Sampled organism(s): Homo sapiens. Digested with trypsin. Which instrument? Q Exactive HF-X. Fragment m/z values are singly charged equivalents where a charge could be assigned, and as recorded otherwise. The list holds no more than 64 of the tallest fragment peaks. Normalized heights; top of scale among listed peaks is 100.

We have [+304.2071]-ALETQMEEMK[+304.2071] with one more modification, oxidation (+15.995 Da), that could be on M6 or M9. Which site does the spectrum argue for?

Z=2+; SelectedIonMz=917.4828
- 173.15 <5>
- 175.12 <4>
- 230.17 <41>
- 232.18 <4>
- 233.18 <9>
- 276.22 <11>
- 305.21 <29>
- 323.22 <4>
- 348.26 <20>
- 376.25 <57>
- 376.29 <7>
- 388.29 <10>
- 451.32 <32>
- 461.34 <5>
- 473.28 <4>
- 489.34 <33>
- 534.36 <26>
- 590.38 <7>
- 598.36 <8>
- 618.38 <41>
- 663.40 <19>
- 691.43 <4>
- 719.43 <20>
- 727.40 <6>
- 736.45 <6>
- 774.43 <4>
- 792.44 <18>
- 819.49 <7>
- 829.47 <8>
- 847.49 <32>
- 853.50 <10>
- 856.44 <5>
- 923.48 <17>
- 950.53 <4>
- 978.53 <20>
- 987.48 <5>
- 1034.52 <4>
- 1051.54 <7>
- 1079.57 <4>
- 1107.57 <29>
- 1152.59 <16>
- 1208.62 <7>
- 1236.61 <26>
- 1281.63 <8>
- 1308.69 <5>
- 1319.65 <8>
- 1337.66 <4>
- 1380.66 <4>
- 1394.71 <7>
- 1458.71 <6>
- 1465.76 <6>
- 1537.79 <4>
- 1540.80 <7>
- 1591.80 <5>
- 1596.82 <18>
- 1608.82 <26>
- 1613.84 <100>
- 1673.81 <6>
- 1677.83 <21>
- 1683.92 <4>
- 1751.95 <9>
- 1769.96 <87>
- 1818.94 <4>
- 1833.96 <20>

M9 is the modified position, so the peptide reads [+304.2071]-ALETQMEEM[+15.9949]K[+304.2071]. Ion(s) b6 at 978.53, b7 at 1107.57 and b8 at 1236.61: match for M9, no match for M6.

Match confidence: almost certain, 99%
What each peak is:
305.21 → intact tag
348.26 → a1
376.25 → b1
451.32 → y1
461.34 → a2
489.34 → b2
534.36 → y2-CH4SO
590.38 → a3
598.36 → y2
618.38 → b3
663.40 → y3-CH4SO
691.43 → a4
719.43 → b4
727.40 → y3
792.44 → y4-CH4SO
819.49 → a5
829.47 → b5-H2O
847.49 → b5
856.44 → y4
923.48 → y5-CH4SO
950.53 → a6
978.53 → b6
987.48 → y5
1051.54 → y6-CH4SO
1079.57 → a7
1107.57 → b7
1152.59 → y7-CH4SO
1208.62 → a8
1236.61 → b8
1281.63 → y8-CH4SO
1319.65 → b9-CH4SO
1394.71 → y9-CH4SO
1458.71 → y9
1833.96 → prec